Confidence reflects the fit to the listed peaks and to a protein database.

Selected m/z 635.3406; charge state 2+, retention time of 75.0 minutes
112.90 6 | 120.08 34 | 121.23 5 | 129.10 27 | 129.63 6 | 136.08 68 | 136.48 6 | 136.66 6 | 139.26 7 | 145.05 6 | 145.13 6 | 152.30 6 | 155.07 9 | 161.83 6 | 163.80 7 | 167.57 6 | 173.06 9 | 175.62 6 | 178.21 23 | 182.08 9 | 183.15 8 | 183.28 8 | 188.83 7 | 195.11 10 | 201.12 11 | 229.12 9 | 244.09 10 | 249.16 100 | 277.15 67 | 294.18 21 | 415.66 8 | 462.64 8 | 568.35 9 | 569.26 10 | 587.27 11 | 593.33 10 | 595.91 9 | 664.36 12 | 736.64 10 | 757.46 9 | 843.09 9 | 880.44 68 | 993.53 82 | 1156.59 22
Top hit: LYISEAEGLKF (prob. 99%)
Molecular formula: C60H92N12O18
Theoretical neutral mass: 1268.6653 Da
Intensity explained: 63%
Backbone bonds with an ion: 6 of 10
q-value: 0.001
Observed mass: 1268.667 Da
Peak assignments:
120.08: F immonium
136.08: Y immonium
201.12: int(IS)
249.16: a2
277.15: b2
294.18: y2
593.33: y5
664.36: y6
880.44: y8
993.53: y9
1156.59: y10

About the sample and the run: This one is from Homo sapiens. Experimental condition: extract: HLA-I bound peptides (immunoprecipitation). The workflow contained no protease digestion step. Fragmentation by HCD; spectra measured on Orbitrap Fusion Lumos.